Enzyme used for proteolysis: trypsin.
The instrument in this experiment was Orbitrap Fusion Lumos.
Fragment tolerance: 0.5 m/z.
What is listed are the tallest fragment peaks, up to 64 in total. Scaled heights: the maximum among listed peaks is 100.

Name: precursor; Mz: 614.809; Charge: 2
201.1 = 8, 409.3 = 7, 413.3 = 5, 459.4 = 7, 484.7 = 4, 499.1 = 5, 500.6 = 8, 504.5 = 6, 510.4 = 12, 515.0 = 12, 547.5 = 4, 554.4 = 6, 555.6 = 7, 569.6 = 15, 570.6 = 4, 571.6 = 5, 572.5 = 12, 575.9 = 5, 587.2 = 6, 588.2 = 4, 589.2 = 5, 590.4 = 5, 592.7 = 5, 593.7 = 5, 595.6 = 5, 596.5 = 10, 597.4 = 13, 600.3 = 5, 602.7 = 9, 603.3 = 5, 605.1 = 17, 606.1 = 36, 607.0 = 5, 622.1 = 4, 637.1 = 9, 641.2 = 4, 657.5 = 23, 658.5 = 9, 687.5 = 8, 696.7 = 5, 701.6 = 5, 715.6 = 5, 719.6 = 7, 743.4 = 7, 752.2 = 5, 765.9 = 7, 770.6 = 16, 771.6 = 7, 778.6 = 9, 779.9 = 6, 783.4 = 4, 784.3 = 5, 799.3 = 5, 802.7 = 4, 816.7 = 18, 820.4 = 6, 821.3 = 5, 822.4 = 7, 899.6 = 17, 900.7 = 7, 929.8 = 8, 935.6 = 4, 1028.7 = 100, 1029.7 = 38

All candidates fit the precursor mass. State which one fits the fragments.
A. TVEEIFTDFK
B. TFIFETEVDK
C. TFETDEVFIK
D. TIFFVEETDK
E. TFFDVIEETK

The answer is A. b and y ions with a match: 13 for A, 0 for B, 1 for C, 0 for D and 0 for E.

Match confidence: high
Ion assignments:
m/z 201.1: b2
m/z 409.3: y3
m/z 459.4: b4
m/z 510.4: y4
m/z 515.0: y8 2+
m/z 554.4: b5-H2O
m/z 572.5: b5
m/z 606.1: precursor-H2O 2+
m/z 657.5: y5
m/z 658.5: y5 M+1
m/z 701.6: b6-H2O
m/z 719.6: b6
m/z 770.6: y6
m/z 771.6: y6 M+1
m/z 899.6: y7
m/z 900.7: y7 M+1
m/z 935.6: b8
m/z 1028.7: y8
m/z 1029.7: y8 M+1